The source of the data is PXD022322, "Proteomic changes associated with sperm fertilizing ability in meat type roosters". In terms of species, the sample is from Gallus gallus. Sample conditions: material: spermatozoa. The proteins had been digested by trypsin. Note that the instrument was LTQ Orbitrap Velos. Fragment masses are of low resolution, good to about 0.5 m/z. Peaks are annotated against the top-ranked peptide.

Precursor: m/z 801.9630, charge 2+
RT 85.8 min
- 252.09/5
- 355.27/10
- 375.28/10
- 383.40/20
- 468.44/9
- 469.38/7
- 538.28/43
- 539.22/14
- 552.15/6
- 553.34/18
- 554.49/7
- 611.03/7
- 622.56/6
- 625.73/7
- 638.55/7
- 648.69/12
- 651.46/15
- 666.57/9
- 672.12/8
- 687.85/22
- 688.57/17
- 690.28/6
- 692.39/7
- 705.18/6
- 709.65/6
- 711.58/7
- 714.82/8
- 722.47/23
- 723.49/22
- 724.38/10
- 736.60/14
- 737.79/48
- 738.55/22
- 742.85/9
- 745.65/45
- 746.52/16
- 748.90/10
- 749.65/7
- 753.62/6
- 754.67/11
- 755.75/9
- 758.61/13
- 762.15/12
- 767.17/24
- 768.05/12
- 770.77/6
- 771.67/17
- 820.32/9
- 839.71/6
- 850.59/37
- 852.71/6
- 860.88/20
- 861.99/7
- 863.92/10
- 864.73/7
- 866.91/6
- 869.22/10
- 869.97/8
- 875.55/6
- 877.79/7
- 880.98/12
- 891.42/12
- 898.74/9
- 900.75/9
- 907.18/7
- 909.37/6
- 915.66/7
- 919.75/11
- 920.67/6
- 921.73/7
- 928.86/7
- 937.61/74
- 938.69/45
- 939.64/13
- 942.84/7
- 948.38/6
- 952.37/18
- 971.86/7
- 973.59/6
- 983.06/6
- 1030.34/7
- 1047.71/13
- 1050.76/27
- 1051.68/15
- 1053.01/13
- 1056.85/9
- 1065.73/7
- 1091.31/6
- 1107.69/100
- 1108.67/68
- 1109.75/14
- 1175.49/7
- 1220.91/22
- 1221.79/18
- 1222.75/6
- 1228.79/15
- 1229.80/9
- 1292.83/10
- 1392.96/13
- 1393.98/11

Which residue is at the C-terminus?
It is arginine (R).

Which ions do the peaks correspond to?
{"375.28": "y3 +SLR", "538.28": "y4 +Y", "651.46": "y5 +L", "722.47": "y6 +A", "850.59": "y7 +Q", "937.61": "y8 +S", "1050.76": "y9 +L", "1107.69": "y10 +G", "1220.91": "y11 +L", "611.03": "y11^2", "1392.96": "y13 +TA", "745.65": "y14^2 +P", "383.40": "b4", "553.34": "b6 +LG", "666.57": "b7 +L", "753.62": "b8 +S", "1065.73": "b11 +QAL", "1228.79": "b12 +Y", "1047.71": "b11-H2O", "355.27": "a4", "468.44": "a5", "539.22": "y4 13C", "938.69": "y8 13C", "1051.68": "y9 13C", "1108.67": "y10 13C", "1221.79": "y11 13C", "1229.80": "b12 13C", "1393.98": "y13 13C"}

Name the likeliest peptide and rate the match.
  IPTALGLSQALYSLR, probability 99%

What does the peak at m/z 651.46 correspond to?
The ion at m/z 651.46 is y5, corresponding to the last 5 residues (LYSLR), charge 1+.

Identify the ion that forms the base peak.
m/z 1107.69 represents y10, namely the last 10 residues (GLSQALYSLR), charge 1+.

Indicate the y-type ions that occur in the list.
y3, y4, y5, y6, y7, y8, y9, y10, y11, y13 and y14.

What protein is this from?
Leucine-rich repeat-containing protein 23 (LRRC23, A0A8V0ZSZ9), residues 170 to 184.